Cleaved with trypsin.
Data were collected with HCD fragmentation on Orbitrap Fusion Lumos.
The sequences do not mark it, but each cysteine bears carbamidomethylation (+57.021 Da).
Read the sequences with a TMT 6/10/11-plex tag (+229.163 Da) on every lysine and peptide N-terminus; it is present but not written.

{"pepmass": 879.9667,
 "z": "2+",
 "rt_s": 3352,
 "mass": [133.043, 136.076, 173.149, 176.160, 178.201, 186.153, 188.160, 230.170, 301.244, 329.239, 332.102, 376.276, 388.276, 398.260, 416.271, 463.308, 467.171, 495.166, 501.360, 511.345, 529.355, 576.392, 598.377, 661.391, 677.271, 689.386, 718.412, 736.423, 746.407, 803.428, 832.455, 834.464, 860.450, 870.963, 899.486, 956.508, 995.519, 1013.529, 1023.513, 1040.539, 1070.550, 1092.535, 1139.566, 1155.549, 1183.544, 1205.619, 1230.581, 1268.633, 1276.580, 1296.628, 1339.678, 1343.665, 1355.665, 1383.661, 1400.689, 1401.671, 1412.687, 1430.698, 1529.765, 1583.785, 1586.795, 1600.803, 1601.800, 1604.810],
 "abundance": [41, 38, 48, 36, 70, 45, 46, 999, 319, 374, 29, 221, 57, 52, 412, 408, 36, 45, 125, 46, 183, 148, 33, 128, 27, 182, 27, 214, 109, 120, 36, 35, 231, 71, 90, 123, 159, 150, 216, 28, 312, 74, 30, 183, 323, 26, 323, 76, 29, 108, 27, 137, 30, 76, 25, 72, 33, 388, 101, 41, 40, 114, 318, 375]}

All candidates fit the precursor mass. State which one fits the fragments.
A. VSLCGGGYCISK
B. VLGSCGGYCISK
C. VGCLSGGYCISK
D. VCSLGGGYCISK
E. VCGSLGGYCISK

Final answer: A, VSLCGGGYCISK.

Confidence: secure
Matched peaks:
376.276	y1
463.308	y2
576.392	y3
736.423	y4
899.486	y5
956.508	y6
1013.529	y7
1070.550	y8
1230.581	y9
1343.665	y10
1430.698	y11
329.239	b1
416.271	b2
529.355	b3
689.386	b4
746.407	b5
803.428	b6
860.450	b7
1023.513	b8
1183.544	b9
1296.628	b10
1383.661	b11
718.412	y4-H2O
995.519	y7-H2O
1412.687	y11-H2O
398.260	b2-H2O
511.345	b3-H2O
301.244	a1
388.276	a2
501.360	a3
661.391	a4
832.455	a7
1155.549	a9
1268.633	a10
1355.665	a11
870.963	precursor-H2O²⁺
332.102	internal-CGGG
133.043	C(cam) immonium
136.076	Y immonium
230.170	whole tag